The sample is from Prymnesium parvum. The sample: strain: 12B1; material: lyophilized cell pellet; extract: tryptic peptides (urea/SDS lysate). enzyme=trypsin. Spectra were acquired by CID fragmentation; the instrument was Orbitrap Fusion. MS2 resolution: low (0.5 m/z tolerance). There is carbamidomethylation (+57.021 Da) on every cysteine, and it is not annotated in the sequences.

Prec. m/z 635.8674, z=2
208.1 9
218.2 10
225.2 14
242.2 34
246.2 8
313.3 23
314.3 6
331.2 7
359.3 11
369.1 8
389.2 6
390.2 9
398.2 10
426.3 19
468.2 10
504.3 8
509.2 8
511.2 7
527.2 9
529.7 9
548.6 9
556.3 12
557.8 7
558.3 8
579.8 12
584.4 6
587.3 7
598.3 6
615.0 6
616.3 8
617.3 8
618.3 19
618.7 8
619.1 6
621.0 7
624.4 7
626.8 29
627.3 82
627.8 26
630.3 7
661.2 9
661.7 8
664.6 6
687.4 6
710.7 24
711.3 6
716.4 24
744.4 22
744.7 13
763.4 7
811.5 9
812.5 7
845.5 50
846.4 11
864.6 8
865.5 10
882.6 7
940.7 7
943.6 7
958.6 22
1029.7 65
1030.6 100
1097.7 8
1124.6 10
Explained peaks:
ion	m/z
y_2+ +AK	218.2
y_3+ +I	331.2
y_6+ +DLQ	687.4
y_7+ +G	744.4
y_8+ +T	845.5
y_9+ +L	958.6
y_10+ +A	1029.7
b_2+ +LQ	242.2
b_4+ +AL	426.3
b_5+ +T	527.2
b_6+ +G	584.4
b_11+	1124.6
b_2-NH3+	225.2
b_5-H2O+	509.2
a_4+	398.2
b_3+ or y_3-H2O+	313.3
precursor-H2O++	627.3
y_8+ iso1	846.4
First choice: LQALTGDLQIAK
Probability correct: 99%
Alternative assignments: none
PTMs: none
Theoretical neutral mass: 1269.7293 Da
Error: -7.1 ppm
Cleavages seen: 8 of 11
Organism: Prymnesium parvum
Neutral mass: 1269.720 Da